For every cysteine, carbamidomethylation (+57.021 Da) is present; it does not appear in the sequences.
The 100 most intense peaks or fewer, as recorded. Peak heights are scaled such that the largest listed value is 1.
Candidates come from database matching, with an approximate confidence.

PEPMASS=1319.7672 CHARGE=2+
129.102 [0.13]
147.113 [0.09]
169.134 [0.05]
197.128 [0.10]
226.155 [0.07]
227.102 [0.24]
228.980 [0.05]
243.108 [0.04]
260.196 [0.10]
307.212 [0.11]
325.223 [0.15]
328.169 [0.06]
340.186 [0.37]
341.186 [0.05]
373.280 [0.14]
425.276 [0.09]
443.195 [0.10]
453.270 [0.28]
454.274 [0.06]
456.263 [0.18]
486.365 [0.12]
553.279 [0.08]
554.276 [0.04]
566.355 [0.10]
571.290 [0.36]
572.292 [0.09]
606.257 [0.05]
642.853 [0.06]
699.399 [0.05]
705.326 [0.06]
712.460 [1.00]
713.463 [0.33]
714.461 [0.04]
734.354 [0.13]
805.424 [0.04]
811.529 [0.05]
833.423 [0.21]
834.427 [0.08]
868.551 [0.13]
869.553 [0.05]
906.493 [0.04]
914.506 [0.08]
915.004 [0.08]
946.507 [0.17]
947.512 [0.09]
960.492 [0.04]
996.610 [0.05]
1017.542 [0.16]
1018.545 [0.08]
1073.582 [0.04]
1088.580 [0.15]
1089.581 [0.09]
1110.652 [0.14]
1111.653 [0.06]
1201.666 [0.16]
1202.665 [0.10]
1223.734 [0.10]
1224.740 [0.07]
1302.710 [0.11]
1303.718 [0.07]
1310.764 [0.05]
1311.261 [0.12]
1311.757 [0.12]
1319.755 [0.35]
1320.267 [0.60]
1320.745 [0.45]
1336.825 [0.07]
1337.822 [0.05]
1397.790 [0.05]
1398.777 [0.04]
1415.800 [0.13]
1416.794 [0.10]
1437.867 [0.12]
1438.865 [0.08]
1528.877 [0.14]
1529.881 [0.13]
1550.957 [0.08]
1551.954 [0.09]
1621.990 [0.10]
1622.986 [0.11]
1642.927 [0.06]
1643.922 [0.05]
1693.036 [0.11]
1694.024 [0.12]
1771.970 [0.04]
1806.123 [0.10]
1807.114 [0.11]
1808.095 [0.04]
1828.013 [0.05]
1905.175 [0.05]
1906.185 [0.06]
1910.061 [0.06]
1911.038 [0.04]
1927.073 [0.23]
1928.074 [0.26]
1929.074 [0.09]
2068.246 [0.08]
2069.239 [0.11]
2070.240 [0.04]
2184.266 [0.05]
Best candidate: KPVMN[Deamidated]YVLAALTLLNQGVPEIIIK - 0.98
PTMs: deamidation on N5
Calculated mass: 2637.5179 Da
Mass error: +0.7 ppm
Bond coverage: 21 of 23
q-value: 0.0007
Peaks accounted for:
y1-18: 129.102
y1: 147.113
PV-28 internal: 169.134
PV internal: 197.128
b2: 226.155
PE internal: 227.102
NQ internal: 243.108
y2: 260.196
b3-18: 307.212
b3: 325.223
PVM internal: 328.169
PEI internal: 340.186
y3: 373.280
PVMN[Deamidated] internal: 443.195
PEII internal: 453.270
PEII internal isotope: 454.274
b4: 456.263
y4: 486.365
b5-18: 553.279
PEIII internal: 566.355
b5: 571.290
b5 isotope: 572.292
PVMN[Deamidated]Y internal: 606.257
b12-18^2+: 642.853
b13-18^2+: 699.399
PVMN[Deamidated]YV internal: 705.326
y6: 712.460
y6 isotope: 713.463
y6 2nd isotope: 714.461
b6: 734.354
a7: 805.424
y7: 811.529
b7: 833.423
b7 isotope: 834.427
y8: 868.551
y8 isotope: 869.553
b17^2+: 914.506
b17^2+ isotope: 915.004
b8: 946.507
b8 isotope: 947.512
y9: 996.610
b9: 1017.542
b9 isotope: 1018.545
b10: 1088.580
b10 isotope: 1089.581
y10: 1110.652
y10 isotope: 1111.653
b11: 1201.666
b11 isotope: 1202.665
y11: 1223.734
y11 isotope: 1224.740
b12: 1302.710
b12 isotope: 1303.718
precursor-18^2+: 1310.764
precursor-17^2+: 1311.261
precursor-17^2+ isotope: 1311.757
y12: 1336.825
y12 isotope: 1337.822
b13-18: 1397.790
b13: 1415.800
b13 isotope: 1416.794
y13: 1437.867
y13 isotope: 1438.865
b14: 1528.877
b14 isotope: 1529.881
y14: 1550.957
y14 isotope: 1551.954
y15: 1621.990
y15 isotope: 1622.986
b15: 1642.927
b15 isotope: 1643.922
y16: 1693.036
y17: 1806.123
y17 isotope: 1807.114
b17: 1828.013
y18: 1905.175
y18 isotope: 1906.185
b18-17: 1910.061
b18: 1927.073
b18 isotope: 1928.074
b18 2nd isotope: 1929.074
y19: 2068.246
y19 isotope: 2069.239
y19 2nd isotope: 2070.240

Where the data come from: Recorded for this sample: organism: Metallosphaera javensis; material: whole cells; treatment: none (host monoculture). The peptides result from digestion with trypsin. Which instrument and fragmentation? Orbitrap Exploris 480 and HCD.